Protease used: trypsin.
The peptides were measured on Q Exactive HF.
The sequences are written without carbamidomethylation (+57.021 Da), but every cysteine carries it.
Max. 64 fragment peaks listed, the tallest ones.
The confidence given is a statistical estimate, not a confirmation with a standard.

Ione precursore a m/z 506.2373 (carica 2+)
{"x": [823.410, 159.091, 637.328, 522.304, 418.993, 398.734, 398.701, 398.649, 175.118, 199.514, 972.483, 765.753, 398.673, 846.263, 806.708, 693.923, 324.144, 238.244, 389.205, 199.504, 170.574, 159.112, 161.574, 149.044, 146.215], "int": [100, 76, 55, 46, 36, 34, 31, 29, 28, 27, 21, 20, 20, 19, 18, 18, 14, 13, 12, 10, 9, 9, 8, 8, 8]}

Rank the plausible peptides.
#1 GMWDLSFR | 98%

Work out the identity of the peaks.
175.118: y1, 522.304: y4, 637.328: y5, 823.410: y6, 159.091: immonium W

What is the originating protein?
Serpin, putative (A0A3Q0KGR1), residues 173 to 180.

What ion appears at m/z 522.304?
m/z: 522.304 | Ion: y4 | Description: the last 4 residues (LSFR), charge 1+

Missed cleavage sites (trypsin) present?
No, none.